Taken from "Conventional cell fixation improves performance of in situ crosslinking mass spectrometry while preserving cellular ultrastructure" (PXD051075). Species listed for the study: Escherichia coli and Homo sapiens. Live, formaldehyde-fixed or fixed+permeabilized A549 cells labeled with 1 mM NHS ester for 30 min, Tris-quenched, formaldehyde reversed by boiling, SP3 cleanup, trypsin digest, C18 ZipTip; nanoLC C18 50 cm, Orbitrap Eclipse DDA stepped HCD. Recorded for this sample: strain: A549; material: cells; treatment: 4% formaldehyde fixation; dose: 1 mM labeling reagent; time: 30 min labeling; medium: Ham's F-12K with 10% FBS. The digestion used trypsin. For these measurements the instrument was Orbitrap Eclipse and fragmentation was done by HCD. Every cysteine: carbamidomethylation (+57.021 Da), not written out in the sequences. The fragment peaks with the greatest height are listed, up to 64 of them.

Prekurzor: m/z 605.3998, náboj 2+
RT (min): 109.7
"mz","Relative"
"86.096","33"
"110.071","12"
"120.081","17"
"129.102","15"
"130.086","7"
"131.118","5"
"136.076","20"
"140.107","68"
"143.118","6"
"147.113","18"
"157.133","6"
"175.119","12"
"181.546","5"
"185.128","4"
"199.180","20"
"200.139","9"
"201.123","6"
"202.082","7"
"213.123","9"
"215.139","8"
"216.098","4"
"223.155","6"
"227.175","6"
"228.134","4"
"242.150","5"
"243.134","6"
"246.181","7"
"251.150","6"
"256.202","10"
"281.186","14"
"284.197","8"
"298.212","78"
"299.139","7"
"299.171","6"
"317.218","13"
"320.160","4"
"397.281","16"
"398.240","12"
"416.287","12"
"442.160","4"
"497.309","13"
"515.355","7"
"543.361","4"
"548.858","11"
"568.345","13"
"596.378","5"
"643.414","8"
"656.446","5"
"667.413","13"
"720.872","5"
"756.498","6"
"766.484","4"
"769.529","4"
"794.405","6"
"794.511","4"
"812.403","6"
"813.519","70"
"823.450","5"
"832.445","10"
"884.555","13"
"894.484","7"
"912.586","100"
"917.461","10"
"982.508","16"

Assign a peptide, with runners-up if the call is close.
1. LK(+56.03)VGLQVVAVK | 90%

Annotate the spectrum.
86.096: imm(L/I)
129.102: y1-H2O
130.086: y1-NH3
147.113: y1
200.139: internal QV-CO
228.134: internal QV
242.150: internal LQ
246.181: y2
281.186: b2-NH3
284.197: b5^2
298.212: b2
299.171: internal GLQ
317.218: y3
397.281: b3
398.240: internal VGLQ
416.287: y4
515.355: y5
548.858: y10^2
643.414: y6
756.498: y7
794.511: b7
813.519: y8
912.586: y9

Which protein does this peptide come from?
60 kDa heat shock protein, mitochondrial (HSPD1, P10809, Homo sapiens), residues 291 to 301.